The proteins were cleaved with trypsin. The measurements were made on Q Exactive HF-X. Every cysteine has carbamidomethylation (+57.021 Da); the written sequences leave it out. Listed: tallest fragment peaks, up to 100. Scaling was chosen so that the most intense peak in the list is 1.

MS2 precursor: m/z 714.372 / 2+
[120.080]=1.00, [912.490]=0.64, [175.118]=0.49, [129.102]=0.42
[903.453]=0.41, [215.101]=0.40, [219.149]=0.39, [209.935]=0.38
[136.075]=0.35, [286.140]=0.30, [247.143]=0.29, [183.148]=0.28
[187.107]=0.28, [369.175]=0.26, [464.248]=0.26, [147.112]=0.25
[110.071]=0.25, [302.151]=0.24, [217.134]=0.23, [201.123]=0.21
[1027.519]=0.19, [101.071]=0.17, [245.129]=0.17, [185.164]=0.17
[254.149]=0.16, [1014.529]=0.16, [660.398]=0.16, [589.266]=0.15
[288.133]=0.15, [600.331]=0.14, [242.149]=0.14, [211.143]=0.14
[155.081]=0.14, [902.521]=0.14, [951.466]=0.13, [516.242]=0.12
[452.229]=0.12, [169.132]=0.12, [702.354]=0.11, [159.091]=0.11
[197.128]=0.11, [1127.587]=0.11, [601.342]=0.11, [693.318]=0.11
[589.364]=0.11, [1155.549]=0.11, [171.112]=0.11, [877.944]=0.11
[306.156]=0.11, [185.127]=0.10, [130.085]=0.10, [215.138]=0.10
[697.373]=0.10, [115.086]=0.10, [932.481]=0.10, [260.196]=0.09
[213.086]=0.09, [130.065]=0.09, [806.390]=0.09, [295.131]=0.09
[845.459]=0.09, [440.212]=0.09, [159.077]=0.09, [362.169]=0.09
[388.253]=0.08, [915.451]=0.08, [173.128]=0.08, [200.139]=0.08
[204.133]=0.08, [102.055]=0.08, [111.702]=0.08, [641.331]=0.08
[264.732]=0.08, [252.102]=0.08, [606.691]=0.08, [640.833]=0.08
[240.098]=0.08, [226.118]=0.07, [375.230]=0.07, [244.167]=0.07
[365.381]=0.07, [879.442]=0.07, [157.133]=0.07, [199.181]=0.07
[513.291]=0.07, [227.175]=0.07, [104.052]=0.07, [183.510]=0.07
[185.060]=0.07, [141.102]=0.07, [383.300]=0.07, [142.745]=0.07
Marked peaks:
175.118 → y1 +R
306.156 → y2 +M
589.266 → y5 +GPE
702.354 → y6 +L
912.490 → y8 +PI
1027.519 → y9 +D
640.833 → y12++ +PGV
245.129 → b2 +FP
302.151 → b3 +G
516.242 → b5 +VD
217.134 → a2
254.149 → int(PGV)
369.175 → int(PGVD)
102.055 → immonium E
104.052 → immonium M
120.080 → immonium F
641.331 → y12++ isotope
Possible peptides:
- FPGVDPILGPEMR (confident)
PTMs: none; Share of listed intensity explained: 28%; Bonds covered: 9 of 12; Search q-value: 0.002; Observed mass: 1426.729 Da; Order taken from the database: P6-I7, G9-E11